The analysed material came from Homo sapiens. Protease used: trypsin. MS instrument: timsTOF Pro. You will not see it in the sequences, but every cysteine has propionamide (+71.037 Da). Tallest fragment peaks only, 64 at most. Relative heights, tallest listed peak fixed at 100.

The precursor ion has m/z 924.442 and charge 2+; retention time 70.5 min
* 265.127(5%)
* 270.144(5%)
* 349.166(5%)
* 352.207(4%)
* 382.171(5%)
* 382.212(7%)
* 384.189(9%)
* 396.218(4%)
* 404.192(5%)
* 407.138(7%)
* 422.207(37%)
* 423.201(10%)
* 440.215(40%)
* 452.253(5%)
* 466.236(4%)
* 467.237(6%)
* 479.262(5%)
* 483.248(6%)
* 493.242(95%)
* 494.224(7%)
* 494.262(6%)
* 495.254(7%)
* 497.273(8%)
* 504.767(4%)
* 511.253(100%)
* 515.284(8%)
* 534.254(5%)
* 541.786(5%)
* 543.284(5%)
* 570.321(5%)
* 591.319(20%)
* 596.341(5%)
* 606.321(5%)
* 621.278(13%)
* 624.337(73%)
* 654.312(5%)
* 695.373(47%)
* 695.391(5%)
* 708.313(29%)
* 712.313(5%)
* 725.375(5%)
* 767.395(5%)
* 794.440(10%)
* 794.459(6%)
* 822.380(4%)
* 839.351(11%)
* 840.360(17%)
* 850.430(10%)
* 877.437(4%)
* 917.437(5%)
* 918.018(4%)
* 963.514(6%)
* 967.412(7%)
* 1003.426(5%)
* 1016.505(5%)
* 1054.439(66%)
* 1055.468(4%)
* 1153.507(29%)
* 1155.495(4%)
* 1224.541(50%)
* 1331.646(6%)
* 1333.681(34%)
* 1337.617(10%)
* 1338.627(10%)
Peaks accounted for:
349.166	y2 +CR
534.254	y4 +GQ
621.278	y5 +S
708.313	y6 +S
839.351	y7 +M
967.412	y8 +Q
1054.439	y9 +S
1153.507	y10 +V
1224.541	y11 +A
1337.617	y12 +I
440.215	b4
511.253	b5 +A
624.337	b6 +I
695.373	b7 +A
794.440	b8 +V
422.207	b4-H2O
493.242	b5-H2O
494.224	b5-NH3
606.321	b6-H2O
596.341	a6
1338.627	y12 M+1
Best candidate: [-17.0265]-QLNTAIAVSQMSSGQCR (confident, 99%)
Modifications: cyclisation to pyroglutamate on the N-terminus; Chemical formula: C74H126N24O27S2; Calculated mass: 1846.8666 Da; Intensity explained: 69%; Cleavages seen: 11 of 16; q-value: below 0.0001; Protein: Huntingtin-interacting protein 1-related protein (HIP1R, O75146); Position in protein: 196-212; Measured neutral mass: 1846.869 Da; Order taken from the database: Q1-T4, G14-Q15, C16-R17
Looks chimeric with: GATATLPCVLGTTPPSYK, charge 2, m/z 924.48; its peaks: y4 494.262, b6 515.284, y5 591.319, y8 850.430, y9 963.514, y12 1333.681